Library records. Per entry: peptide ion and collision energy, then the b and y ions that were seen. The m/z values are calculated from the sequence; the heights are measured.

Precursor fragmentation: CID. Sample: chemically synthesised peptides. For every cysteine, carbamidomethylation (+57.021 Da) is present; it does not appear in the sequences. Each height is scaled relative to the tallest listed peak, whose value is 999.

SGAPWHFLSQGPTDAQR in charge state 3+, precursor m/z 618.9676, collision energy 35
216.098/82 [b3]; 303.178/35 [y2]; 313.151/35 [b4]; 344.175/623 [y6^2]; 372.685/247 [y7^2]
374.215/176 [y3]; 436.715/317 [y8^2]; 448.724/212 [b8^2]; 480.231/364 [y9^2]; 489.242/188 [y4]
492.240/141 [b9^2]; 499.230/35 [b5]; 536.773/94 [y10^2]; 556.270/505 [b10^2]; 584.780/940 [b11^2]
590.289/493 [y5]; 610.307/165 [y11^2]; 633.307/47 [b12^2]; 636.289/47 [b6]; 678.836/59 [y12^2]
683.831/129 [b13^2]; 687.342/999 [y6]; 741.344/141 [b14^2]; 744.363/893 [y7]; 771.876/71 [y13^2]
776.863/71 [b15^2]; 783.357/24 [b7]; 820.402/870 [y14^2]; 840.892/94 [b16^2]; 855.921/106 [y15^2]
872.422/59 [y8]; 884.432/12 [y16^2]; 896.441/388 [b8]; 959.454/129 [y9]; 983.473/247 [b9]
1111.532/341 [b10]; 1168.553/294 [b11]

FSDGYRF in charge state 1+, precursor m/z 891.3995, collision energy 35
322.187/20 [y2]; 542.272/999 [y4]; 570.219/30 [b5]; 657.299/100 [y5]; 726.321/220 [b6]
744.331/350 [y6]

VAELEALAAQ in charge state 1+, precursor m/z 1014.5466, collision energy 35
413.239/10 [b4]; 473.272/10 [y5]; 613.319/60 [b6]; 715.398/10 [y7]; 726.403/240 [b7]
797.440/659 [b8]; 868.477/999 [b9]

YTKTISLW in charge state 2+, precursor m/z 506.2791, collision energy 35
205.097/529 [y1]; 265.118/180 [b2]; 318.181/140 [y2]; 393.213/90 [b3]; 404.234/60 [b7^2]
405.213/100 [y3]; 494.261/40 [b4]; 518.297/20 [y4]; 607.345/200 [b5]; 619.345/50 [y5]
694.377/150 [b6]; 747.440/529 [y6]; 807.461/999 [b7]; 848.488/60 [y7]

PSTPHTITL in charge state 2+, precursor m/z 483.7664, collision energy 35
185.092/80 [b2]; 233.150/609 [y2]; 260.629/40 [b5^2]; 286.140/50 [b3]; 311.153/160 [b6^2]
341.200/80 [y6^2]; 346.234/120 [y3]; 367.695/220 [b7^2]; 383.193/220 [b4]; 391.724/110 [y7^2]
418.219/999 [b8^2]; 435.240/20 [y8^2]; 447.281/100 [y4]; 520.251/200 [b5]; 584.340/80 [y5]
621.299/70 [b6]; 681.393/200 [y6]; 734.383/460 [b7]; 782.441/160 [y7]; 835.431/140 [b8]
869.473/100 [y8]

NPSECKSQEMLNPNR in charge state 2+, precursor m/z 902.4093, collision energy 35
289.162/20 [y2]; 299.135/20 [b3]; 386.215/699 [y3]; 402.171/20 [b7^2]; 428.178/90 [b4]
466.201/40 [b8^2]; 500.258/559 [y4]; 501.245/130 [y8^2]; 544.761/20 [y9^2]; 588.208/110 [b5]
596.242/10 [b10^2]; 608.809/110 [y10^2]; 613.342/340 [y5]; 688.824/160 [y11^2]; 716.303/140 [b6]
744.382/629 [y6]; 753.345/250 [y12^2]; 796.861/999 [y13^2]; 803.335/110 [b7]; 815.353/30 [b14^2]
845.388/899 [y14^2]; 873.425/280 [y7]; 931.394/50 [b8]; 1001.483/250 [y8]; 1060.436/160 [b9]
1088.515/979 [y9]; 1191.477/160 [b10]; 1216.610/250 [y10]; 1304.561/360 [b11]; 1376.641/430 [y11]
1418.604/529 [b12]; 1505.683/160 [y12]; 1515.657/20 [b13]; 1592.716/50 [y13]; 1629.700/30 [b14]

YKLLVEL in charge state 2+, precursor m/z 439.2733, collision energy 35
132.102/190 [y1]; 261.145/250 [y2]; 292.166/410 [b2]; 309.205/30 [b5^2]; 357.742/20 [y6^2]
360.213/450 [y3]; 373.726/410 [b6^2]; 405.250/50 [b3]; 473.297/50 [y4]; 518.334/400 [b4]
586.381/410 [y5]; 617.402/729 [b5]; 714.476/40 [y6]; 746.445/999 [b6]

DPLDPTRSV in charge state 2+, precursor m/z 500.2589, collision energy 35
205.118/50 [y2]; 213.087/80 [b2]; 280.164/80 [y5^2]; 326.171/310 [b3]; 361.219/20 [y3]
394.219/40 [y7^2]; 398.203/60 [b7^2]; 441.198/969 [b4]; 442.745/290 [y8^2]; 462.267/40 [y4]
538.251/20 [b5]; 559.320/999 [y5]; 674.347/430 [y6]; 787.431/90 [y7]; 795.400/50 [b7]
882.432/20 [b8]

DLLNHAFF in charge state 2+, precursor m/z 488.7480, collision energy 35
166.086/390 [y1]; 229.118/160 [b2]; 297.156/20 [b5^2]; 313.155/120 [y2]; 342.202/90 [b3]
374.692/50 [y6^2]; 384.192/20 [y3]; 406.208/140 [b7^2]; 431.235/20 [y7^2]; 456.245/30 [b4]
521.251/10 [y4]; 593.304/20 [b5]; 635.294/160 [y5]; 664.341/120 [b6]; 748.378/340 [y6]
811.410/999 [b7]